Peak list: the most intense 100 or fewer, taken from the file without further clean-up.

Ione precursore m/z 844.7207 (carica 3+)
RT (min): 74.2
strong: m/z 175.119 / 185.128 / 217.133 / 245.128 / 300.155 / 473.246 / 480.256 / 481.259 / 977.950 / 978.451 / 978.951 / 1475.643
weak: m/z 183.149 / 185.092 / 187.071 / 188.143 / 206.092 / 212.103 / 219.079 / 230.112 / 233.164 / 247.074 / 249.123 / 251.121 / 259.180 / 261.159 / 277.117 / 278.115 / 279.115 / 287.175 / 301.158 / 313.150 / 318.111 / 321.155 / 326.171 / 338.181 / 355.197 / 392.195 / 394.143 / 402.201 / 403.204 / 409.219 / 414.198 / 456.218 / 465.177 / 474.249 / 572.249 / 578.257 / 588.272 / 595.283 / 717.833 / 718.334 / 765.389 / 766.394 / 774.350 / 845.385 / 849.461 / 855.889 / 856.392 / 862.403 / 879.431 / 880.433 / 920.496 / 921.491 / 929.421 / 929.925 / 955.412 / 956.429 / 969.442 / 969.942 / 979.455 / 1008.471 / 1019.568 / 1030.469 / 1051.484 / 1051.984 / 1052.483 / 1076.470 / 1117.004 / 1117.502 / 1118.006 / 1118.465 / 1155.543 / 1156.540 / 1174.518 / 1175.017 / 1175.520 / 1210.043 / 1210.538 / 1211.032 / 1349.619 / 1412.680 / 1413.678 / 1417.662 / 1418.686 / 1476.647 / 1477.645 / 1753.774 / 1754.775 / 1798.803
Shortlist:
1. IADMFPFFEGTVFENGIDAAYR and a sodium ion in place of a proton (+21.982 Da), position not fixed by the fragments (prob. 0.90)
Neutral mass: 2531.140 Da
Fragment annotation:
175.12 → y1
185.13 → b2
187.07 → int. AD
217.13 → int. FP-CO
219.08 → int. DM-CO
245.13 → int. FP
247.07 → int. DM
249.12 → int. FE-CO
251.12 → int. MF-CO
277.12 → int. FE
279.12 → int. MF
300.16 → b3
301.16 → b3 M+1
318.11 → int. ADM
321.16 → y2-NH3
338.18 → y2
392.20 → y3-NH3
394.14 → int. DMF
409.22 → y3
414.20 → int. ENGI
465.18 → int. ADMF
480.26 → y4
481.26 → y4 M+1
595.28 → y5
765.39 → y7
766.39 → y7 M+1
855.89 → y15 2+
856.39 → y15 2+ M+1
862.40 → y8-NH3
879.43 → y8
880.43 → y8 M+1
929.42 → y16 2+
929.93 → y16 2+ M+1
977.95 → y17 2+
978.45 → y17 2+ M+1
978.95 → y17 2+ M+2
979.46 → y17 2+ M+3
1008.47 → y9
1051.48 → y18 2+
1051.98 → y18 2+ M+1
1052.48 → y18 2+ M+2
1117.00 → y19 2+
1117.50 → y19 2+ M+1
1118.01 → y19 2+ M+2
1155.54 → y10
1156.54 → y10 M+1
1174.52 → y20 2+
1175.02 → y20 2+ M+1
1175.52 → y20 2+ M+2
1210.04 → y21 2+
1210.54 → y21 2+ M+1
1211.03 → y21 2+ M+2
1412.68 → y13
1413.68 → y13 M+1

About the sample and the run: Protein cleavage by trypsin. How were the ions fragmented? By HCD.